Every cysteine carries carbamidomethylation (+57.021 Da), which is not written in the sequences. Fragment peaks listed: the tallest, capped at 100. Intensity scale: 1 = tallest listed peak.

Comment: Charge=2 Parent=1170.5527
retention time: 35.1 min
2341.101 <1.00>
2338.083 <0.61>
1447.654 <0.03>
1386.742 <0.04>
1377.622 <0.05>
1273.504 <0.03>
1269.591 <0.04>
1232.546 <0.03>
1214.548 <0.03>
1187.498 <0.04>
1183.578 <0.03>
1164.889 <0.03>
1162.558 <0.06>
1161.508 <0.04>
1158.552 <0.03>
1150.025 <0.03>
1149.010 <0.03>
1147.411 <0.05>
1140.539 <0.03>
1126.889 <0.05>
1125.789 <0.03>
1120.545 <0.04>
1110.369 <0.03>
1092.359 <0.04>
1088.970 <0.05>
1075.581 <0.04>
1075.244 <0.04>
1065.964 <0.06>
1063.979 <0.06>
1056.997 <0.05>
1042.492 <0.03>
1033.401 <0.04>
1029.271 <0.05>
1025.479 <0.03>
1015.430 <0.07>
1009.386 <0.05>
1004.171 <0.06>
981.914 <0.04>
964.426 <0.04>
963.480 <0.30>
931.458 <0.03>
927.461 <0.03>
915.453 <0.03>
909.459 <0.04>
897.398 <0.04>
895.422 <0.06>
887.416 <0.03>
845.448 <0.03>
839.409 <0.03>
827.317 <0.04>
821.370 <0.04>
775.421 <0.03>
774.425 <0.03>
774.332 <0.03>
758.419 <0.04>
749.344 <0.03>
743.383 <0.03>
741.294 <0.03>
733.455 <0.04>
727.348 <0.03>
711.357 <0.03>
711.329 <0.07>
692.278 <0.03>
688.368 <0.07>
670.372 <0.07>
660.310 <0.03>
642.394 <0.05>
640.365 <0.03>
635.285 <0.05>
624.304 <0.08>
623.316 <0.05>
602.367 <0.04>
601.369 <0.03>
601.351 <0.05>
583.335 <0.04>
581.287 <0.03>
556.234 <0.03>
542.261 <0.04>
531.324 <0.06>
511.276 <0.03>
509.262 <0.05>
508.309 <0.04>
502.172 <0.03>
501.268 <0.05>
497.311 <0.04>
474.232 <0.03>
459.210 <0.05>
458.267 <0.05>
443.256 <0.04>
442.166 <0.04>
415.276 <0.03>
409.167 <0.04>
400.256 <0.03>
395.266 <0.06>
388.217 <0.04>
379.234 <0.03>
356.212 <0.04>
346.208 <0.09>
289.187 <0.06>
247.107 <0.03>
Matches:
1. IVVTTSSSGMYGN[+0.9840]FGQSNYGAAK, probability 0.55
2. IVVTTSSSGMYGNFGQSNYGAAK picked at isotope +1, probability 0.35
Protein's organism: Caulobacter vibrioides | Neutral mass: 2339.091 Da
Ion assignments, taking the likeliest candidate:
m/z 289.187: y3
m/z 346.208: y4
m/z 509.262: y5
m/z 623.316: y6
m/z 895.422: y9
m/z 1042.492: y10
m/z 1214.548: y12
m/z 1377.622: y13
m/z 964.426: y19(2+)
m/z 601.351: b6
m/z 775.421: b8
m/z 963.480: b10
m/z 1183.578: b12
m/z 821.370: y8-NH3
m/z 1025.479: y10-NH3
m/z 774.332: y15-H2O(2+)
m/z 395.266: b4-H2O
m/z 583.335: b6-H2O
m/z 670.372: b7-H2O

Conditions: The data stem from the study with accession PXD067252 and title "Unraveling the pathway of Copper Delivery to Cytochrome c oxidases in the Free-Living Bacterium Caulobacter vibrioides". Species sampled: Caulobacter vibrioides NA1000. Conditions of this sample: strain: NA1000; material: whole cells. enzyme=trypsin. Spectra from timsTOF Pro.